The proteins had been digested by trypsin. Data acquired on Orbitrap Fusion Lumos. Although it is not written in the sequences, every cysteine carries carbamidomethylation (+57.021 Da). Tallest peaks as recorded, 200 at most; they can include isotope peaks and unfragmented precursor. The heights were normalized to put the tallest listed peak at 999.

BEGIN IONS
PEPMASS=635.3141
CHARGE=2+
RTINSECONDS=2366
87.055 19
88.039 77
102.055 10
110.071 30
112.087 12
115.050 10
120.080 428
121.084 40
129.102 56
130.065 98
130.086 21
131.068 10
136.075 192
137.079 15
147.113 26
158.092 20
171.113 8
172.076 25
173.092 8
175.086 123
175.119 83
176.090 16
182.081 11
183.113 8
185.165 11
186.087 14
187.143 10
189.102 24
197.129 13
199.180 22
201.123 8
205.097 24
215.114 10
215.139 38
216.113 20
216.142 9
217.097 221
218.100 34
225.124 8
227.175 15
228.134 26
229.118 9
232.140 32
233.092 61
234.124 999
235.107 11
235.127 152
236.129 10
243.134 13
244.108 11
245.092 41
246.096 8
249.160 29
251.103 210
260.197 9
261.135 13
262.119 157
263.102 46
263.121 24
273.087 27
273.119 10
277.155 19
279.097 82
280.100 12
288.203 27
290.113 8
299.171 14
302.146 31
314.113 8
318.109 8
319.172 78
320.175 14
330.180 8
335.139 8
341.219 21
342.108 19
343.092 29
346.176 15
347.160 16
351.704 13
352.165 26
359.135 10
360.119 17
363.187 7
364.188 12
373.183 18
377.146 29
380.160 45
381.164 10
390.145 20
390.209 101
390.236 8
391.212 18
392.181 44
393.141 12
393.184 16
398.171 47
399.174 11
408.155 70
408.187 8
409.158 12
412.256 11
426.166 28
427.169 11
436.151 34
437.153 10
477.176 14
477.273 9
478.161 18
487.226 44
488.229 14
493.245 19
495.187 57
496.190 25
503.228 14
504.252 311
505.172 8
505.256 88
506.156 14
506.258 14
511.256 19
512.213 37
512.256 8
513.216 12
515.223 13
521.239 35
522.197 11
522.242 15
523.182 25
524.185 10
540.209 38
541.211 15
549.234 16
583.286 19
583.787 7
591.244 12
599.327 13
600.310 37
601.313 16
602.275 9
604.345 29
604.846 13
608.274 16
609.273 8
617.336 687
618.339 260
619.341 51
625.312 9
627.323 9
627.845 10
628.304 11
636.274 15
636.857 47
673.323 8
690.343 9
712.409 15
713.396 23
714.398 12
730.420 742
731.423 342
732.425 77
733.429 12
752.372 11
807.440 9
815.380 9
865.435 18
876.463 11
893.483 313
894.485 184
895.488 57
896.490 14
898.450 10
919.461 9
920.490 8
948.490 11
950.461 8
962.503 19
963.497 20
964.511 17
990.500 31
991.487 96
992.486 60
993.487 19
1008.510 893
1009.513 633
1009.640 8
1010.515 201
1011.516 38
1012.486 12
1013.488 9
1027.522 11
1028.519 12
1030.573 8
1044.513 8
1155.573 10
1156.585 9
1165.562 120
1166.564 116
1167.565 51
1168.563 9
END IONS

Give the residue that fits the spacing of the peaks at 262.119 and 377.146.
The distance between the peaks is 115.027, which fits the residue mass of aspartate (D), 115.027.

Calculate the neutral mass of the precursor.
1268.614 Da, where the mass equals 2 times (m/z − 1.00728).

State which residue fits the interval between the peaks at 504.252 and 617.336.
For a gap of 113.084, the match is leucine or isoleucine (L/I), with residue mass 113.084.

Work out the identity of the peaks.
  87.055 a(1)
  88.039 imm(D)
  112.087 imm(R-NH3)
  120.080 imm(F)
  121.084 imm(F) iso1
  136.075 imm(Y)
  137.079 imm(Y) iso1
  158.092 y(1)-NH3
  175.119 y(1)
  186.087 int NA
  199.180 int IL-CO
  215.114 y(2)-NH3
  227.175 int IL
  228.134 int LN
  232.140 y(2)
  234.124 a(2)
  235.107 int FD-CO
  235.127 a(2) iso1
  236.129 a(2) iso2
  244.108 b(2)-H2O
  245.092 b(2)-NH3
  246.096 b(2)-NH3 iso1
  249.160 int YI-CO
  251.103 int DY-CO
  262.119 b(2)
  263.102 int FD
  263.121 b(2) iso1
  273.119 int NAS
  277.155 int YI
  279.097 int DY
  280.100 int DY iso1
  299.171 int LNA
  302.146 y(3)-NH3
  319.172 y(3)
  320.175 y(3) iso1
  341.219 int ILN
  359.135 b(3)-H2O
  360.119 b(3)-NH3
  373.183 y(4)-NH3
  377.146 b(3)
  390.209 y(4)
  390.236 int YIL
  391.212 y(4) iso1
  392.181 int DYI
  393.184 int DYI iso1
  412.256 int ILNA
  426.166 int FDY
  427.169 int FDY iso1
  487.226 y(5)-NH3
  488.229 y(5)-NH3 iso1
  504.252 y(5)
  505.256 y(5) iso1
  506.258 y(5) iso2
  512.213 a(4)
  513.216 a(4) iso1
  522.197 b(4)-H2O
  523.182 b(4)-NH3
  524.185 b(4)-NH3 iso1
  540.209 b(4)
  541.211 b(4) iso1
  599.327 y(6)-H2O
  600.310 y(6)-NH3
  601.313 y(6)-NH3 iso1
  617.336 y(6)
  618.339 y(6) iso1
  619.341 y(6) iso2
  712.409 y(7)-H2O
  713.396 y(7)-NH3
  714.398 y(7)-NH3 iso1
  730.420 y(7)
  731.423 y(7) iso1
  732.425 y(7) iso2
  733.429 y(7) iso3
  876.463 y(8)-NH3
  893.483 y(8)
  894.485 y(8) iso1
  895.488 y(8) iso2
  896.490 y(8) iso3
  990.500 y(9)-H2O
  991.487 y(9)-NH3
  992.486 y(9)-NH3 iso1
  993.487 y(9)-NH3 iso2
  1008.510 y(9)
  1009.513 y(9) iso1
  1010.515 y(9) iso2
  1011.516 y(9) iso3
  1155.573 y(10)
  1156.585 y(10) iso1

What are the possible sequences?
NFDYILNASGR [confident, 99%]

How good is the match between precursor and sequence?
By calculation the m/z is 635.3148, which means an error of -1.0 ppm.

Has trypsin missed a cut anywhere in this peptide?
No.

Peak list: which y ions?
y1, y2, y3, y4, y5, y6, y7, y8, y9 and y10.